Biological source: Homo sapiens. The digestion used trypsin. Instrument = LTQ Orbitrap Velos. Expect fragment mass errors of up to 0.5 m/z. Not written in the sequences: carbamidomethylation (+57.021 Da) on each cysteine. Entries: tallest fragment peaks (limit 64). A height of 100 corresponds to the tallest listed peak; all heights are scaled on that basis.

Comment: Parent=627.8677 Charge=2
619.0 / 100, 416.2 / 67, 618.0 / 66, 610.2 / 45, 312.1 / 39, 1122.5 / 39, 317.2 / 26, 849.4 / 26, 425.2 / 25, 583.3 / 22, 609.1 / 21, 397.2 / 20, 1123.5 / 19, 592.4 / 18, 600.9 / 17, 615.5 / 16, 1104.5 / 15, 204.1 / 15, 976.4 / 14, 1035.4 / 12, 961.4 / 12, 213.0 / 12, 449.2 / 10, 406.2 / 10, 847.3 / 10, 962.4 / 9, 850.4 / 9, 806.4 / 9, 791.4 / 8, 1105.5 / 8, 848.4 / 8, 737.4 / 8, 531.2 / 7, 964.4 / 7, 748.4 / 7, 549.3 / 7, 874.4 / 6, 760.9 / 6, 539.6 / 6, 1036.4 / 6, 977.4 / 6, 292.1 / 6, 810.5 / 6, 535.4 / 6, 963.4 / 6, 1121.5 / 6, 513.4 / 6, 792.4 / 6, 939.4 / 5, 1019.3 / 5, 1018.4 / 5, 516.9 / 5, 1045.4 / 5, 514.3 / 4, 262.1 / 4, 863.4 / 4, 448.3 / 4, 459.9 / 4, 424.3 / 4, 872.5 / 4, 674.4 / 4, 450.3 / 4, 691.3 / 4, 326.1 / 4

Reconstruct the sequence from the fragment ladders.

Neutral mass 1253.721 Da (precursor m/z 627.8677, 2+).

The y ladder begins at 19.018 (water plus a proton) and is read from the C-terminus:
y? 449.2: +430.2 = an unresolved gap
y? 748.4: +299.2 = a gap that fits L/I + W (order open)
y? 849.4: +101.0 = T
y? 964.4: +115.0 = D
y? 1035.4: +71.0 = A
y? 1122.5: +87.1 = S
The whole peptide (MH+) lies 132.2 above the last y ion, matching an unresolved gap

Start at 1.007 (a proton) and follow the b series from the N-terminus:
b? 406.2: +405.2 = an unresolved gap
b? 806.4: +400.2 = an unresolved gap
b? 863.4: +57.0 = G
b? 976.4: +113.0 = L/I
b? 1104.5: +128.1 = K/Q
Beyond the last b ion, up to the whole peptide (MH+, less water): 132.2 = an unresolved gap

Reading, N- to C-terminus: <gap 132.2>SADT<gap 299.2>GL(K/Q)<gap 132.2> (unresolved stretches are given as masses). Each L may be isoleucine.

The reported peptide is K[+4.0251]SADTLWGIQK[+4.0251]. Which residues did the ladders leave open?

K[+4.0251] weighs 132.120, for the gap of 132.2.
LW weighs 299.163, for the gap of 299.2.
K[+4.0251] weighs 132.120, for the gap of 132.2.
Its calculated mass is 1253.722 Da, and the precursor gives 1253.721.

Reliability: 0.99
Ion assignments:
262.1  y2-NH3
406.2  b4
416.2  y7-H2O++
425.2  y7++
449.2  y4
450.3  y4 isotope
619.0  precursor-H2O++
748.4  y6
806.4  b7
849.4  y7
850.4  y7 isotope
863.4  b8
964.4  y8
976.4  b9
977.4  b9 isotope
1018.4  y9-NH3
1035.4  y9
1036.4  y9 isotope
1104.5  b10
1122.5  y10
1123.5  y10 isotope